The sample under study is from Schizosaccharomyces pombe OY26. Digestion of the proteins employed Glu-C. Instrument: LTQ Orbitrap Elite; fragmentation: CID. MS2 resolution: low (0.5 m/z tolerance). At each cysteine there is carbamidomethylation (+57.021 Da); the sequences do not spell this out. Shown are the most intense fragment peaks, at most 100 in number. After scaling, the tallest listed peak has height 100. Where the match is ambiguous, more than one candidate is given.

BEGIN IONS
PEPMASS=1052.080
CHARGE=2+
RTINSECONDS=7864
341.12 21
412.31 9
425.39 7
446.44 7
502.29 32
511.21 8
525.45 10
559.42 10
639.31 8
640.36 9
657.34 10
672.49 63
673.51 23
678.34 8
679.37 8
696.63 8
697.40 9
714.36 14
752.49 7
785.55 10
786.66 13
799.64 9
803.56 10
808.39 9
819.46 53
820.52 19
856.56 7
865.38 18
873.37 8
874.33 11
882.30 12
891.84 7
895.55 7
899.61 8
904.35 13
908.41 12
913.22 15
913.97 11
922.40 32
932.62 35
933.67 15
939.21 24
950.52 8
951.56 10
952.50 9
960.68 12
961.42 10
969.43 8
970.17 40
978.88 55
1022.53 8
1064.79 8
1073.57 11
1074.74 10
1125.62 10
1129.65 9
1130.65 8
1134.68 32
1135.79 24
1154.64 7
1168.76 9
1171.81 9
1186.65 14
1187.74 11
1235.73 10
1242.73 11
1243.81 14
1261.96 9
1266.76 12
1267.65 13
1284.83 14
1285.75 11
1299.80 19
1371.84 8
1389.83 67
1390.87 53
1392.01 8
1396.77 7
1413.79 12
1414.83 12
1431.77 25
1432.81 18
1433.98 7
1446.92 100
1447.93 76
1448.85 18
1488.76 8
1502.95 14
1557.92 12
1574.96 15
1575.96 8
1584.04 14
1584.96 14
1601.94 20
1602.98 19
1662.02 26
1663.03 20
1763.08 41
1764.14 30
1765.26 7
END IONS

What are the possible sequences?
  NLITSQGPGTAMLFGLKLLE (prob. 0.99)

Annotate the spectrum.
341.12 -> b3, 425.39 -> b4-NH3, 502.29 -> y4, 511.21 -> b5-H2O, 639.31 -> b6-H2O, 640.36 -> b6-NH3, 657.34 -> b6, 672.49 -> y6, 673.51 -> y6 M+1, 696.63 -> b7-H2O, 697.40 -> b7-NH3, 714.36 -> b7, 819.46 -> y7, 820.52 -> y7 M+1, 882.30 -> y17(2+), 922.40 -> b18(2+), 932.62 -> y8, 933.67 -> y8 M+1, 951.56 -> b10-H2O, 969.43 -> b10, 978.88 -> b19(2+), 1022.53 -> b11-H2O, 1134.68 -> y10, 1135.79 -> y10 M+1, 1154.64 -> b12-NH3, 1171.81 -> b12, 1235.73 -> y11, 1266.76 -> b13-H2O, 1267.65 -> b13-NH3, 1284.83 -> b13, 1285.75 -> b13 M+1, 1371.84 -> y13-H2O, 1389.83 -> y13, 1390.87 -> y13 M+1, 1413.79 -> b14-H2O, 1414.83 -> b14-H2O M+1, 1431.77 -> b14, 1432.81 -> b14 M+1, 1446.92 -> y14, 1447.93 -> y14 M+1, 1488.76 -> b15, 1557.92 -> y15-NH3, 1574.96 -> y15, 1575.96 -> y15 M+1, 1601.94 -> b16, 1602.98 -> b16 M+1, 1662.02 -> y16, 1663.03 -> y16 M+1, 1763.08 -> y17, 1764.14 -> y17 M+1